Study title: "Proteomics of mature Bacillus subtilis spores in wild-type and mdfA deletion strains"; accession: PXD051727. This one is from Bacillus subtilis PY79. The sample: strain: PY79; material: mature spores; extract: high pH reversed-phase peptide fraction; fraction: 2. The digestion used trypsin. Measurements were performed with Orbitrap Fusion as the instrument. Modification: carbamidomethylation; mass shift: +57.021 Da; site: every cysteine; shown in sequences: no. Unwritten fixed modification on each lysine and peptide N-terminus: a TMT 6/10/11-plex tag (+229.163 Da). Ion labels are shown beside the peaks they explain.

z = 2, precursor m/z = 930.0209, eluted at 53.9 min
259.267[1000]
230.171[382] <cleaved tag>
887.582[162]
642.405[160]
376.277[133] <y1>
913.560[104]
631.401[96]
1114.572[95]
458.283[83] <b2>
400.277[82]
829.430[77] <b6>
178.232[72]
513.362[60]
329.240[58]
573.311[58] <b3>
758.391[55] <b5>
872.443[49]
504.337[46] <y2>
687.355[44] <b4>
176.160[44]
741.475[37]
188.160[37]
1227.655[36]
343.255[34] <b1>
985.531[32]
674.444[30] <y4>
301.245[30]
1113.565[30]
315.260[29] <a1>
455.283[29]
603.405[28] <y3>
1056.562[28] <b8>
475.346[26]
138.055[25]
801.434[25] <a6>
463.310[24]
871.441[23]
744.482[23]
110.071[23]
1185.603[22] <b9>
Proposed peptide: LN(deam)DNAAVQEAVQK - 0.99
Calculated monoisotopic mass: 1858.0202 Da; Error: +3.8 ppm; Explained intensity: 31%; Backbone bonds with an ion: 11 of 12; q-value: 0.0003; Source protein: Foldase protein PrsA (prsA, P24327); Species: Bacillus subtilis